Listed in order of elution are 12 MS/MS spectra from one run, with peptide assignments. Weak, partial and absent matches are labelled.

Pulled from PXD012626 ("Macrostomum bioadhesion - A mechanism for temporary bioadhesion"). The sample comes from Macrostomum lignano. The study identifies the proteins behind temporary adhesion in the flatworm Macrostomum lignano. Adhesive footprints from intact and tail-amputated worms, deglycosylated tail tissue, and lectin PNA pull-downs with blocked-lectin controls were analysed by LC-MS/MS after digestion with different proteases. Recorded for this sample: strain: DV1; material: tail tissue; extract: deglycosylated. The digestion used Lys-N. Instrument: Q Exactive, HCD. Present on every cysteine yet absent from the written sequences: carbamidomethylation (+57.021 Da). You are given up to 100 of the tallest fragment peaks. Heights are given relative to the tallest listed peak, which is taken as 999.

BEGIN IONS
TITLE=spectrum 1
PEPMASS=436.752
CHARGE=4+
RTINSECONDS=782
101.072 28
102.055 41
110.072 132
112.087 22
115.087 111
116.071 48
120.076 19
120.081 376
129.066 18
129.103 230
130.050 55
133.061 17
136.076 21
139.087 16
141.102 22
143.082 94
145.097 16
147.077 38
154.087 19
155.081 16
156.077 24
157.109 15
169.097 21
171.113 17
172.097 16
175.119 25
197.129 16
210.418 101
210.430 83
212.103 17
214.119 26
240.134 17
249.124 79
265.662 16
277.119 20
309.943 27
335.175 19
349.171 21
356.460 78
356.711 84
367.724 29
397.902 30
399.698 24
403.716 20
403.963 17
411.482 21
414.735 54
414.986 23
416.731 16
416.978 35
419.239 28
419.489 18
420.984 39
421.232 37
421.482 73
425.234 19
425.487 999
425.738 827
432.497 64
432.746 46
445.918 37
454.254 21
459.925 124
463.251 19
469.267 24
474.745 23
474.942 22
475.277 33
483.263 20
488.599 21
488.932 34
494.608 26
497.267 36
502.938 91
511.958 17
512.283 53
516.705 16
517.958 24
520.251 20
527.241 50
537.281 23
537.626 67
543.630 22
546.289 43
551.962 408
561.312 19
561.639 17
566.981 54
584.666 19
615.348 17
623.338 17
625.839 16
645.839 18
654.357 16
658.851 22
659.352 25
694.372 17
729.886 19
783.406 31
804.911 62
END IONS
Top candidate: unassigned

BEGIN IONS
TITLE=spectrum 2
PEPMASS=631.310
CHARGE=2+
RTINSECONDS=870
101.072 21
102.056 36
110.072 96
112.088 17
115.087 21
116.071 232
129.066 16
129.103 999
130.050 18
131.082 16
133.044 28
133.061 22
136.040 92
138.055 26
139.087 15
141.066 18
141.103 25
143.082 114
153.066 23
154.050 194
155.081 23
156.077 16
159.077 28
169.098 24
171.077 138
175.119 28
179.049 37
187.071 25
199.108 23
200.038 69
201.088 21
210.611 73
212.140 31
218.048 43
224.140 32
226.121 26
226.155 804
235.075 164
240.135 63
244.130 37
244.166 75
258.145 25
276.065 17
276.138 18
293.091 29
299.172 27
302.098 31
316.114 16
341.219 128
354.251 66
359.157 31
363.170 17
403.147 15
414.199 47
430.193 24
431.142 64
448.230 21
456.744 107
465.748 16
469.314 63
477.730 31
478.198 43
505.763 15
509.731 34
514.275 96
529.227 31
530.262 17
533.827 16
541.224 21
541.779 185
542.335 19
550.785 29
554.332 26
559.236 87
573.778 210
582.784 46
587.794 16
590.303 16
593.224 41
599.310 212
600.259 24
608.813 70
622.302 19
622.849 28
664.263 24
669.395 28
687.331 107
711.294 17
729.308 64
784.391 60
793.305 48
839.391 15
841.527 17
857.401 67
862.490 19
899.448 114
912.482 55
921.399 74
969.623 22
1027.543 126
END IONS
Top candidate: no confident match

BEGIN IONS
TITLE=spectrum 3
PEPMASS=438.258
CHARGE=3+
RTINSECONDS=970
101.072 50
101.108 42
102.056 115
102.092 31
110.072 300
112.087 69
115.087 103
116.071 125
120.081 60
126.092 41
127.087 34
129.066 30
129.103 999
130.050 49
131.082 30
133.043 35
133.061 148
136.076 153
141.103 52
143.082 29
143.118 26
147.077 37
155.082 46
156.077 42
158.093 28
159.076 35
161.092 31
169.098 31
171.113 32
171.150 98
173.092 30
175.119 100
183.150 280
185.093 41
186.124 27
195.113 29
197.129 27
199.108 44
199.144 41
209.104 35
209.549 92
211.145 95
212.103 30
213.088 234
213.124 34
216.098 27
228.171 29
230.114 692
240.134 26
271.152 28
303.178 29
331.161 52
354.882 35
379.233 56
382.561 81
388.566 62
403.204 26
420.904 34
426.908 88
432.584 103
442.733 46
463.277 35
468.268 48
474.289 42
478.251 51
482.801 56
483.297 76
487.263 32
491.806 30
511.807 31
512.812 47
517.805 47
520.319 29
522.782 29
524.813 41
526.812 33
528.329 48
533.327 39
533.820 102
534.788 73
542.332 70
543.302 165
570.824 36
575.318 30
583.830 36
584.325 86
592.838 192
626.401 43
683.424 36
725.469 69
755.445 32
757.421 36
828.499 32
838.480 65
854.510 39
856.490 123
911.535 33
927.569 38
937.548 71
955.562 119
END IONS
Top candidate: KVVERIKETPN - fairly confident, 95%
Fragment matches: a1 = 101.108; imm(E) = 102.056; imm(R-NH3) = 112.087; y1 = 133.061; b2-NH3 = 211.145; y2-H2O = 212.103; y2-NH3 = 213.088; b2 = 228.171; y2 = 230.114; y3 = 331.161; precursor-NH3(3+) = 432.584; b8-H2O(2+) = 482.801; b8-NH3(2+) = 483.297; b8(2+) = 491.806; b9-H2O(2+) = 533.327; b9-NH3(2+) = 533.820; y9-NH3(2+) = 534.788; b9(2+) = 542.332; y9(2+) = 543.302; y10-H2O(2+) = 583.830; y10-NH3(2+) = 584.325; y10(2+) = 592.838; b6 = 725.469

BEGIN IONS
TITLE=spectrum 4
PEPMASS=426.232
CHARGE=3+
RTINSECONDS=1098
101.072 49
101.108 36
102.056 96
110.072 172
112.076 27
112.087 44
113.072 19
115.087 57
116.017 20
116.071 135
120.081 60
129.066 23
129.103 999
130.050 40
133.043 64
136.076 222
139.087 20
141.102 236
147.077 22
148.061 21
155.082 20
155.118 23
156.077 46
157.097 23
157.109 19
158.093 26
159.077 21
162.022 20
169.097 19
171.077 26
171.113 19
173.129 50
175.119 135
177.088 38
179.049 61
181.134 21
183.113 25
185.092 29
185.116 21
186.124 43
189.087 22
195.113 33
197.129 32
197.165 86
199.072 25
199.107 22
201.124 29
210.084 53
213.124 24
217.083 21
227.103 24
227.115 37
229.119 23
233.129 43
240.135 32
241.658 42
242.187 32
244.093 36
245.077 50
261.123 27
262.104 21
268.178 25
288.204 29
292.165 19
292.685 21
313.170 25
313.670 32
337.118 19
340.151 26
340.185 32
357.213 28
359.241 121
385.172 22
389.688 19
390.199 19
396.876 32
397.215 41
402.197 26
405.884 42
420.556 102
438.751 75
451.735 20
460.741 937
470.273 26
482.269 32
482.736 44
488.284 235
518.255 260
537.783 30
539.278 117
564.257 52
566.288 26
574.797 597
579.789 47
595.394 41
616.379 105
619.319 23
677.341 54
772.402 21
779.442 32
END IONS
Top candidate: KLDSRIARCSA - confident, 98%
Fragment matches: a1 = 101.108; imm(R-NH3) = 112.087; imm(C(cam)) = 133.043; y2-H2O = 159.077; y2 = 177.088; b2 = 242.187; b5-NH3(2+) = 292.165; y3 = 337.118; b3-NH3 = 340.185; b3 = 357.213; precursor-NH3(3+) = 420.556; y8-H2O(2+) = 451.735; y8(2+) = 460.741; y9(2+) = 518.255; y5 = 564.257; y10-NH3(2+) = 566.288; y10(2+) = 574.797; y6 = 677.341

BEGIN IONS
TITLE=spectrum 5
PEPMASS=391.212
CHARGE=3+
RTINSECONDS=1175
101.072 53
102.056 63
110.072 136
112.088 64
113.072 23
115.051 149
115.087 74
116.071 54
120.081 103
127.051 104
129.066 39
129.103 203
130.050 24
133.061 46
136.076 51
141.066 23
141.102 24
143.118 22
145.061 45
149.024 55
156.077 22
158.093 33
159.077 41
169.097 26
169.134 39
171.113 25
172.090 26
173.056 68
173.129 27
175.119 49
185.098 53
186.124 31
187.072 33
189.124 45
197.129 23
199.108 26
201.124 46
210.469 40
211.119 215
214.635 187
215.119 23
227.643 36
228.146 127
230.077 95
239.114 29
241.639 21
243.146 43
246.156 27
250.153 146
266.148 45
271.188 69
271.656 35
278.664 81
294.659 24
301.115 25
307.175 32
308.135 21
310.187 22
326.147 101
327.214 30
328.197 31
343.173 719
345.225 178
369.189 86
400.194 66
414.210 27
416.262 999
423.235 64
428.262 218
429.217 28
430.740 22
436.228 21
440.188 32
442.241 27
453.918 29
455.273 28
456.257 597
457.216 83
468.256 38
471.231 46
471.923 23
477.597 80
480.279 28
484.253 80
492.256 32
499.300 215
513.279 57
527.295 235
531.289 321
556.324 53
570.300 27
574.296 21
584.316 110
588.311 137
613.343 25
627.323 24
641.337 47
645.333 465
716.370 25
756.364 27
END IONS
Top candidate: no confident match

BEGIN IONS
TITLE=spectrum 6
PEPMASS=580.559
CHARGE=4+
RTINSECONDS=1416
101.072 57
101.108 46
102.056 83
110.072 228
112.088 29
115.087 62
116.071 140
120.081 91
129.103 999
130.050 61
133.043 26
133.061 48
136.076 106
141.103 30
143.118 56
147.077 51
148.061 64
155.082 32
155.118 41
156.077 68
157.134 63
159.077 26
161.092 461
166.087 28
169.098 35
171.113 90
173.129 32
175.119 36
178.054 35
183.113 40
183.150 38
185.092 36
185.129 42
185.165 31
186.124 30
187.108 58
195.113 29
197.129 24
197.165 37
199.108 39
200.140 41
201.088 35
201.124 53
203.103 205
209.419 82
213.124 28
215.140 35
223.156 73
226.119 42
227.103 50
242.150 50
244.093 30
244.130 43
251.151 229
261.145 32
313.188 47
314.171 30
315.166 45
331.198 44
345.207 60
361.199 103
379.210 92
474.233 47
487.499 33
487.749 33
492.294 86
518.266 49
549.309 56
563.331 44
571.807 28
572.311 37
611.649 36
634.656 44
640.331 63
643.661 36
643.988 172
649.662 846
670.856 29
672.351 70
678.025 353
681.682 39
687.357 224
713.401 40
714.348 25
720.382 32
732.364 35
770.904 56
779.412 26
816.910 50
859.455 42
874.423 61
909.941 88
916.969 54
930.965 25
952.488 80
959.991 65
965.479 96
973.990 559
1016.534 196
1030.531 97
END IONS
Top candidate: KADYEGRSKPSQIRESNIVAA - fairly confident, 90%
Fragment matches: imm(Q) = 101.072; a1 = 101.108; imm(E) = 102.056; imm(R-NH3) = 112.088; imm(Y) = 136.076; y2 = 161.092; b2-NH3 = 183.113; b2 = 200.140; y3-H2O = 242.150; int. SKP = 313.188; b3 = 315.166; b9(2+) = 518.266; b16(3+) = 611.649; b17(3+) = 649.662; b18(3+) = 687.357; b19(3+) = 720.382; b16(2+) = 916.969; b17-NH3(2+) = 965.479; b17(2+) = 973.990; b18(2+) = 1030.531

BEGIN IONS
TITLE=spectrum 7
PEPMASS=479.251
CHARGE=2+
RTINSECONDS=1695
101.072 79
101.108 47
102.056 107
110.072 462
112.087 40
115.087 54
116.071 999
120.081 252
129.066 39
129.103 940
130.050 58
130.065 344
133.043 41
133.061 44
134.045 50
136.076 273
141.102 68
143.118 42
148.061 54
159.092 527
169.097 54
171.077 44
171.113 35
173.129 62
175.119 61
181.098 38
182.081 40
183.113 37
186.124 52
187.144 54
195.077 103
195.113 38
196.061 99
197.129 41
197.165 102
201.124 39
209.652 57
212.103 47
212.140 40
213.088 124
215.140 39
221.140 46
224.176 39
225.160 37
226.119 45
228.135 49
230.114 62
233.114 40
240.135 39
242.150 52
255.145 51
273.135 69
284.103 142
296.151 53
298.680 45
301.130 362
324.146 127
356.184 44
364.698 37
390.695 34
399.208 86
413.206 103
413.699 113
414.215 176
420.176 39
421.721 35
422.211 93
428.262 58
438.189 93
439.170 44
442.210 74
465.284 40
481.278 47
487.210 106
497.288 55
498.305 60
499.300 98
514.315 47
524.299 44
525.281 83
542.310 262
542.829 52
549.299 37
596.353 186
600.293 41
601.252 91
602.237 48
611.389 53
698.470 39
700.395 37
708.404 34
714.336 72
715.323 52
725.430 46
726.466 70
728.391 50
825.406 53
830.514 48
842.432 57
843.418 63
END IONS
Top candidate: no reliable match

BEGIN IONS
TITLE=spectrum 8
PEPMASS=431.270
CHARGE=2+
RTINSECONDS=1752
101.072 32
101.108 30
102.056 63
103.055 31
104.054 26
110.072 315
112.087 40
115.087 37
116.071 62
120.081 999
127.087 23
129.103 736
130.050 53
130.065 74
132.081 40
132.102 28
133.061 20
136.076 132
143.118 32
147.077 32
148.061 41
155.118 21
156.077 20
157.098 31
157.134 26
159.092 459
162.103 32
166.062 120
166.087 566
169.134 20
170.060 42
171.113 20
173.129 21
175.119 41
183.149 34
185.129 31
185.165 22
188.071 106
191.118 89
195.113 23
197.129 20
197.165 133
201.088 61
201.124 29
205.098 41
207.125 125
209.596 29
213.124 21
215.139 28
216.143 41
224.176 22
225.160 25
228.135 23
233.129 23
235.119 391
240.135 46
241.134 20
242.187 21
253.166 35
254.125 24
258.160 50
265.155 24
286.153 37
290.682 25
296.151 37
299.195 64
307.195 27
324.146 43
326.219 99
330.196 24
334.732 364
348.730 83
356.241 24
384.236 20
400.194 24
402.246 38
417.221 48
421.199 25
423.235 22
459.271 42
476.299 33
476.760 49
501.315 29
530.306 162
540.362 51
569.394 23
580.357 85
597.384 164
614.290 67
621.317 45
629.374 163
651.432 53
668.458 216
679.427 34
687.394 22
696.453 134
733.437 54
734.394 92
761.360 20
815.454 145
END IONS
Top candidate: KARLAGVF - leaning, 80%
Fragment matches: a1 = 101.108; imm(R-NH3) = 112.087; imm(F) = 120.081; y1 = 166.087; int. AGV = 228.135; y2 = 265.155; b6-NH3(2+) = 290.682; b6(2+) = 299.195; b7(2+) = 348.730; b3 = 356.241; b5 = 540.362; b6-NH3 = 580.357; b6 = 597.384; a7 = 668.458; b7-NH3 = 679.427; b7 = 696.453; y7 = 733.437
Probably co-isolated: KIPHWVLNRQ/3 at m/z 430.92, with y1 = 147.077; b2 = 242.187; y3 = 417.221; b4 = 476.299; y4 = 530.306; y5 = 629.374; y6 = 815.454

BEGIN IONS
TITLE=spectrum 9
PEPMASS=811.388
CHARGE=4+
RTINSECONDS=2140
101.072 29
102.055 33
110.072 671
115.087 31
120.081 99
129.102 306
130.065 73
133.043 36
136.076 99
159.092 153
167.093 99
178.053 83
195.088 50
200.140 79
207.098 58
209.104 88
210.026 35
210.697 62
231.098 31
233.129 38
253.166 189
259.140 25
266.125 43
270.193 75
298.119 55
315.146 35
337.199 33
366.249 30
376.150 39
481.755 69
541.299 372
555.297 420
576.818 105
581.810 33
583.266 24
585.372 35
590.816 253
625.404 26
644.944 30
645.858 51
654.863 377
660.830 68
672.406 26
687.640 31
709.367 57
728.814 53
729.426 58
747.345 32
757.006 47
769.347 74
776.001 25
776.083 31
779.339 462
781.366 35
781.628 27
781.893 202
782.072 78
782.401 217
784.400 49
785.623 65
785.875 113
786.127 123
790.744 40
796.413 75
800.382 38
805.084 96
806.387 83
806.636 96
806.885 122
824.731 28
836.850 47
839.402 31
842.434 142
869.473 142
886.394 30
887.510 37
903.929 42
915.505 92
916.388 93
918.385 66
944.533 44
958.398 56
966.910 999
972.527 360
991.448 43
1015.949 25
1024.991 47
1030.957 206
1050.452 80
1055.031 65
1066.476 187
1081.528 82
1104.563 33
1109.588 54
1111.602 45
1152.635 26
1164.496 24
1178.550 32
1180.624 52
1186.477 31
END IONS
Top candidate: unassigned

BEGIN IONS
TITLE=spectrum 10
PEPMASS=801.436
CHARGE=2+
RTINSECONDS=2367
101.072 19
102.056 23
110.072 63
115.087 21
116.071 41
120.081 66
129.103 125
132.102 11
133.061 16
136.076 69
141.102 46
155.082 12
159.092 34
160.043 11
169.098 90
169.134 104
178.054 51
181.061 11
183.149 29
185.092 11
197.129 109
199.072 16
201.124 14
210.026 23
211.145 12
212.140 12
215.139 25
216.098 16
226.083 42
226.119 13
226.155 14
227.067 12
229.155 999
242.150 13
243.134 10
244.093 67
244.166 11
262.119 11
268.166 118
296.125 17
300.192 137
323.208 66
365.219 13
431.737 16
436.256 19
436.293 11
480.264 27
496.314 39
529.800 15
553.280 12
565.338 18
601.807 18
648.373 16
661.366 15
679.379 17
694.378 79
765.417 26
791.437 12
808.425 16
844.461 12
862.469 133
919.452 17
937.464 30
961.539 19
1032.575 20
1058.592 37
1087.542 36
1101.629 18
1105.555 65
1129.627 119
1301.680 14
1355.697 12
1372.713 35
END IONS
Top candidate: no peptide assigned

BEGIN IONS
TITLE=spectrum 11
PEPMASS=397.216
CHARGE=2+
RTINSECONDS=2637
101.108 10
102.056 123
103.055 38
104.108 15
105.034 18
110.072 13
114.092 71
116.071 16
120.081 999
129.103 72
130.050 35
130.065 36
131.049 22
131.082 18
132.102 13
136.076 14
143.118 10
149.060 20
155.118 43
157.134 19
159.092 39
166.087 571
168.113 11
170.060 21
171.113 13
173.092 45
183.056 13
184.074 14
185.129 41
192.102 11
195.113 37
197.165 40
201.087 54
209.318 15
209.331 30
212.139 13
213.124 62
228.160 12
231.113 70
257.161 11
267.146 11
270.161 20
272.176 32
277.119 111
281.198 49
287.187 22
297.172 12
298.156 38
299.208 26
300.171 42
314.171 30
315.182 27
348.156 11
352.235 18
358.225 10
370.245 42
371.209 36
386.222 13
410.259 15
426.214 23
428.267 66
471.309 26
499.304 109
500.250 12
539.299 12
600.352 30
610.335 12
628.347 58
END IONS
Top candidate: no confident match

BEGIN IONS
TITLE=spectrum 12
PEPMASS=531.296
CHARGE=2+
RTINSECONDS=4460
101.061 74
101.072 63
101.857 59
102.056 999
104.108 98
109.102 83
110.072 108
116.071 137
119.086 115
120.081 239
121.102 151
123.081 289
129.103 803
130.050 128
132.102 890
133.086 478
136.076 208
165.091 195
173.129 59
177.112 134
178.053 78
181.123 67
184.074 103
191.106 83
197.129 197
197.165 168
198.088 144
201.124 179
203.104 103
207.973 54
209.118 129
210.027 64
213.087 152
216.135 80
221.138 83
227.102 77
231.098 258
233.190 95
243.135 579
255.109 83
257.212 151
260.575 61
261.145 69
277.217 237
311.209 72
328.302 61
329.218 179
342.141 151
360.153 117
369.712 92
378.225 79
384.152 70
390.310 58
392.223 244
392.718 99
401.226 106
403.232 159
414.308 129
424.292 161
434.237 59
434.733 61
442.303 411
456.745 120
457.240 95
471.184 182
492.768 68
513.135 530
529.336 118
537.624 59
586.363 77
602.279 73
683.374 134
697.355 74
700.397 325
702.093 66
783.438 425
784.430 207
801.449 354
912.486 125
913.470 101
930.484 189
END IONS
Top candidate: no reliable match